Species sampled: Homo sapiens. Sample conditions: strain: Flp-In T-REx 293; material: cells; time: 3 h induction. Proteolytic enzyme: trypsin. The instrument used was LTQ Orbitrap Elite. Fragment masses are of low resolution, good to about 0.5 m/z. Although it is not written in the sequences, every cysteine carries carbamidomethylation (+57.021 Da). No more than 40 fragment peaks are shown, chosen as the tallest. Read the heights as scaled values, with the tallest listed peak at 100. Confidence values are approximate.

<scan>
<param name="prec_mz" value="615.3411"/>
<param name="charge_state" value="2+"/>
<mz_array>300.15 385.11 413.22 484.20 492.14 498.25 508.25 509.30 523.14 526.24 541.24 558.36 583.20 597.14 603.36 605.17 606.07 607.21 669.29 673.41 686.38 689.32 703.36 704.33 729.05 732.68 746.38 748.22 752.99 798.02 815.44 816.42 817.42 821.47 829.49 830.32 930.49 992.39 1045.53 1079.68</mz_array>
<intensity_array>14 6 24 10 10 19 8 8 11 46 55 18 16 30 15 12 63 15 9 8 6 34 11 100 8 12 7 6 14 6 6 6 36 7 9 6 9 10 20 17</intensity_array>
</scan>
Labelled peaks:
484.20  y4
541.24  y5
704.33  y6
817.42  y7
930.49  y8
1045.53  y9
300.15  b3
413.22  b4
526.24  b5
689.32  b6
746.38  b7
992.39  b9
686.38  y6-H2O
508.25  b5-H2O
385.11  a4
498.25  a5
606.07  p-H2O++
Candidate sequences:
1. ALDLLYGM(+15.99)VSK(+4.03)	confident
Elemental formula: C55H88[2H]4N12O17S; Order not shown by the fragments: A1-L2, M8-V9, S10-K11